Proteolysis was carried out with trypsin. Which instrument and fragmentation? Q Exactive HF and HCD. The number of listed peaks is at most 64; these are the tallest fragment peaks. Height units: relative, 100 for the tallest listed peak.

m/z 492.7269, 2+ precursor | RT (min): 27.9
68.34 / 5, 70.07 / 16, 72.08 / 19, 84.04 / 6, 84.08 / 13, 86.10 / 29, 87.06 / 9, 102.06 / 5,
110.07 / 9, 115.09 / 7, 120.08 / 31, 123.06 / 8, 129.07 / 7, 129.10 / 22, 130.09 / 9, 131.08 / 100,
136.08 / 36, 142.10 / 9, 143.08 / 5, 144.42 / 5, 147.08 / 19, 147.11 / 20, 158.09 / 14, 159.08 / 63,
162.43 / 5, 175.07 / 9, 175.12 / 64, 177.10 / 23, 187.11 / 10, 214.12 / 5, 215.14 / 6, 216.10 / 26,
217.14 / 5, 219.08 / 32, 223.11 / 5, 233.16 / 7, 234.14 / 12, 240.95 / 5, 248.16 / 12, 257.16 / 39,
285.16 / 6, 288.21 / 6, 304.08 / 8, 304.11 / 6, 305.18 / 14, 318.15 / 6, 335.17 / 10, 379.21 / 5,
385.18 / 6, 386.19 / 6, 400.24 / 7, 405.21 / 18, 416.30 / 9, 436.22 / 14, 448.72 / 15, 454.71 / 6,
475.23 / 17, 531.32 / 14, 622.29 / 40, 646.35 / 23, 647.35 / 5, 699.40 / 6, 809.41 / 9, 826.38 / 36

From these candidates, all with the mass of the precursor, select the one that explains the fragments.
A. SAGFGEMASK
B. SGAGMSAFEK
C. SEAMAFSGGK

A.

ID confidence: 99%
Peak identities: 84.04 imm(E-H2O), 84.08 imm(K-NH3), 102.06 imm(E), 120.08 imm(F), 129.10 y1-H2O, 130.09 y1-NH3, 131.08 a2, 147.11 y1, 159.08 b2, 216.10 b3, 234.14 y2, 305.18 y3, 385.18 y7^2, 436.22 y4, 622.29 y6, 826.38 y8